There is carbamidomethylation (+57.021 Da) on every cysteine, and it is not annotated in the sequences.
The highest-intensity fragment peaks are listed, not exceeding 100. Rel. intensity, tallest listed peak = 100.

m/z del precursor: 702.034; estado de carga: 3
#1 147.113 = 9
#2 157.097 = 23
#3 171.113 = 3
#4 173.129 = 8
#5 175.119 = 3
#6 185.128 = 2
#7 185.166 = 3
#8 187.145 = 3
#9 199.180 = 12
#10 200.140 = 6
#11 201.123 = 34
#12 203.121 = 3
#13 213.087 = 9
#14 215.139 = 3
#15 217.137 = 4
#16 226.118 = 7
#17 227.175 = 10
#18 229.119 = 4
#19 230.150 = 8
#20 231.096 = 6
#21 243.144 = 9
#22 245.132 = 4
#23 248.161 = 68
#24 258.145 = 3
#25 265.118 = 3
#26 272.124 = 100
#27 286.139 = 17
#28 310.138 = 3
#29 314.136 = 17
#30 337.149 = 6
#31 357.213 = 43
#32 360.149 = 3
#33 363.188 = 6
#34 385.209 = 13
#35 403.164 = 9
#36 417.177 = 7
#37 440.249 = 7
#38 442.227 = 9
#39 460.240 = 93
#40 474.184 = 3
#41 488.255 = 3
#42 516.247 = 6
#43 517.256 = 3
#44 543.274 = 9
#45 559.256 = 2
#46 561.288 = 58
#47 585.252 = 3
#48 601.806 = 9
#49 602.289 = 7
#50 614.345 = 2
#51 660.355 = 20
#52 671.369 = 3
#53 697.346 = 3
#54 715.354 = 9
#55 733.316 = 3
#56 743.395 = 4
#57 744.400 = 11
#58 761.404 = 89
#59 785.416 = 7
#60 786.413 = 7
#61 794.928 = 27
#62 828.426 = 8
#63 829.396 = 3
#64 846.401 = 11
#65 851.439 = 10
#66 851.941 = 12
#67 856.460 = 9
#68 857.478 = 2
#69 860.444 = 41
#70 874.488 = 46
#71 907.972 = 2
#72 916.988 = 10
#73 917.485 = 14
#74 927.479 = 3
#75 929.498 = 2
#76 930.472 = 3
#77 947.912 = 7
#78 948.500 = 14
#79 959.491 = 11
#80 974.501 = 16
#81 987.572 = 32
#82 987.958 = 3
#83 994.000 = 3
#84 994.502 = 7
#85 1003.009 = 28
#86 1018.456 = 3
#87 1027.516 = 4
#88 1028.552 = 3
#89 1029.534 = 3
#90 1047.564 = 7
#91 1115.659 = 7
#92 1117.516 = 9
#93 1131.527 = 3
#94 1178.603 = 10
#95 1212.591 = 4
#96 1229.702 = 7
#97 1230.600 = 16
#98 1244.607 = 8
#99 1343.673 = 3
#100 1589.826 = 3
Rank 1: VGDIMTEENKLITVTPDTK
Confidence in the match: secure, 99%
Backbone bonds with an ion: 17 of 18
What each peak is:
- y1, 147.11
- b2, 157.10
- internal TV-28, 173.13
- internal IT-28, 187.15
- internal LI-28, 199.18
- internal TV, 201.12
- internal PD, 213.09
- internal IT, 215.14
- internal IM-28, 217.14
- internal LI, 227.18
- internal DI, 229.12
- y2-18, 230.15
- internal TE, 231.10
- internal NK, 243.14
- internal IM, 245.13
- y2, 248.16
- b3, 272.12
- internal GDI, 286.14
- internal TPD, 314.14
- a4, 357.21
- y3, 363.19
- b4, 385.21
- internal GDIM, 417.18
- y4-18, 442.23
- y4, 460.24
- internal TEEN, 474.18
- a5, 488.26
- b5, 516.25
- y5-18, 543.27
- b10^2, 559.26
- y5, 561.29
- y6, 660.36
- y12-17^2, 671.37
- y7-18, 743.40
- y13^2, 744.40
- y7, 761.40
- y14-17^2, 786.41
- y14^2, 794.93
- y15-18^2, 851.44
- y15-18^2 isotope, 851.94
- y15^2, 860.44
- y8, 874.49
- y16-18^2, 907.97
- y16^2, 916.99
- y16^2 isotope, 917.49
- y17^2, 974.50
- y9, 987.57
- y18-18^2, 994.00
- y18-17^2, 994.50
- y18^2, 1003.01
- y10, 1115.66
- b10, 1117.52
- b11-18, 1212.59
- y11, 1229.70
- b11, 1230.60
- b12, 1343.67

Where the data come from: enzyme=trypsin. Instrument of acquisition: Q Exactive HF.